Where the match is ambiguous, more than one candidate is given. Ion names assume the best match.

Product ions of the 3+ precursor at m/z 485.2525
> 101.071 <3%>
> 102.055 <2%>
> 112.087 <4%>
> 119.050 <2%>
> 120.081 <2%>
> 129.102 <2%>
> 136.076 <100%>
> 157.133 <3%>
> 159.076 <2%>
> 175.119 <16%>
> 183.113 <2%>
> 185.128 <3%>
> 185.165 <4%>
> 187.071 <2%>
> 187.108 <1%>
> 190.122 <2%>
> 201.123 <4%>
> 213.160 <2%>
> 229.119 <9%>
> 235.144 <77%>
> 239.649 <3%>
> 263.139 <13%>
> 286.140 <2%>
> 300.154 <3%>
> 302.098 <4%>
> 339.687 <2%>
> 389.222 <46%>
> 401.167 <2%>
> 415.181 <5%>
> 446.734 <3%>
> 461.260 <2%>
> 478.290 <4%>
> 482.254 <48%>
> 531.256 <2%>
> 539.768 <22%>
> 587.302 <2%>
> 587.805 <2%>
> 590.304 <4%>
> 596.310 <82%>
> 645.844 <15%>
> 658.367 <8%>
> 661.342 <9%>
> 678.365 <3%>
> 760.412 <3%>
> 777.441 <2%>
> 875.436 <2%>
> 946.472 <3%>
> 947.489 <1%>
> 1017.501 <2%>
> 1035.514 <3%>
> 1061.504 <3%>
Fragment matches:
102.055 E immonium
112.087 R-NH3 immonium
120.081 F immonium
136.076 Y immonium
159.076 internal DA-CO
175.119 y1
185.165 internal VL-CO
187.071 internal DA
201.123 internal LD-CO
213.160 internal VL
229.119 internal LD
235.144 a2
239.649 y3²⁺
263.139 b2
286.140 internal ADV
300.154 internal LDA
302.098 internal DAD
339.687 y5²⁺
389.222 y6²⁺
401.167 internal DADV
415.181 internal LDAD
446.734 y7²⁺
461.260 y3-NH3
478.290 y3
482.254 y8²⁺
531.256 y9-NH3²⁺
539.768 y9²⁺
587.302 y10-H2O²⁺
587.805 y10-H2O²⁺+i
590.304 y4-NH3
596.310 y10²⁺
645.844 y11²⁺
661.342 y5-NH3
678.365 y5
760.412 y6-NH3
777.441 y6
875.436 y7-NH3
946.472 y8-NH3
1061.504 y9-NH3
Top hit: YVLDADVAEFRR
Confidence: 0.99
Could also be: none close
Modifications: none
Molecular formula: C65H100N18O20
Precursor mass error: -0.3 ppm
Neutral mass: 1452.736 Da
Order taken from the database: A8-E9, F10-R11

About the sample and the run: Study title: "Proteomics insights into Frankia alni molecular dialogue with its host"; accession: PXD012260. organism=Frankia alni ACN14a. Sample details: strain: ACN14a. Digested with trypsin. Measured on Q Exactive.